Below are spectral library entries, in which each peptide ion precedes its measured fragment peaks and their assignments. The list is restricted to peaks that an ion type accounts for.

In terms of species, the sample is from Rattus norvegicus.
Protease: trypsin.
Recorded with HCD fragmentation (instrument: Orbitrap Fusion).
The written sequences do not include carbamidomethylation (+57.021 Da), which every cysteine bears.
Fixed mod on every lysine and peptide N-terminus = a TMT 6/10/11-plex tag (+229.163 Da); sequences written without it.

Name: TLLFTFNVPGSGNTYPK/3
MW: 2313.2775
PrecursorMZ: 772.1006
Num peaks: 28
120.0806 46 imm F
136.0755 8 imm Y
155.0813 7 internal-PG
230.1701 52 tag ion
242.1133 6 internal-PGS
262.1185 8 internal-FN
299.1350 5 internal-PGSG
331.2180 18 b1
376.2762 31 y1
413.1780 6 internal-PGSGN
416.3075 7 a2
444.3023 40 b2
473.3288 100 y2
529.3914 8 a3
557.3866 57 b3
619.3621 6 y3-NH3
636.3923 13 y3
676.4603 6 a4
704.4547 36 b4
737.4405 5 y4
787.4922 27 b5-H2O
805.5026 35 b5
924.5750 5 a6
934.5605 7 b6-H2O
952.5709 10 b6
1038.6188 7 a7
1066.6130 21 b7
1149.6090 10 y9
Reliability: near certain, 99%

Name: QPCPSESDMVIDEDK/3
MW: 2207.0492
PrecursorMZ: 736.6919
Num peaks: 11
230.1699 100 tag ion
330.2336 9 a1
358.2289 51 b1
376.2761 61 y1
491.3030 12 y2
516.1932 13 internal-PSESD
587.3177 17 a3
615.3124 51 b3
620.3451 15 y3
848.4555 16 y5
1130.4973 38 b8
Reliability: near certain, 99%

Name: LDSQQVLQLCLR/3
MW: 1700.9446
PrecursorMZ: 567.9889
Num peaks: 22
175.1190 32 y1
230.1703 59 tag ion
242.1500 19 internal-LQ
246.1272 18 internal-LC-CO
274.1222 17 internal-LC
288.2033 12 y2
343.2550 27 b1
431.2078 19 y3-NH3
448.2343 27 y3
458.2822 81 b2
527.3038 20 b3-H2O
545.3145 62 b3
561.3187 58 y4
645.3783 33 a4
672.3515 25 y5-NH3
673.3732 90 b4
689.3773 83 y5
773.4368 29 a5
801.4318 96 b5
802.4600 100 y6
900.5005 19 b6
901.5289 32 y7
Reliability: near certain, 99%

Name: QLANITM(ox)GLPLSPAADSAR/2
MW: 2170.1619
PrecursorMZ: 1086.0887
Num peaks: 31
158.0922 11 y1-NH3
175.1188 33 y1
183.1491 8 internal-LP-CO
211.1439 7 internal-LP
230.1701 68 tag ion
240.1340 7 internal-PAA
280.1655 8 internal-PLS-H2O
298.1764 12 internal-PLS
330.2340 54 a1
333.1882 75 y3
355.1618 16 internal-PAAD
358.2291 100 b1
442.1933 10 internal-PAADS
443.3180 19 a2
448.2157 8 y4
471.3132 59 b2
514.3554 9 a3
542.3505 42 b3
628.3985 23 a4
656.3936 74 b4
670.3156 13 y7-NH3
687.3421 22 y7
741.4823 11 a5
769.4780 18 b5
774.3739 10 y8
870.5256 9 b6
984.5112 29 y10
1010.5822 14 b8-CH4SO
1154.6166 15 y12
1237.6499 8 y13-CH4SO
1338.7039 12 y14-CH4SO
Reliability: near certain, 99%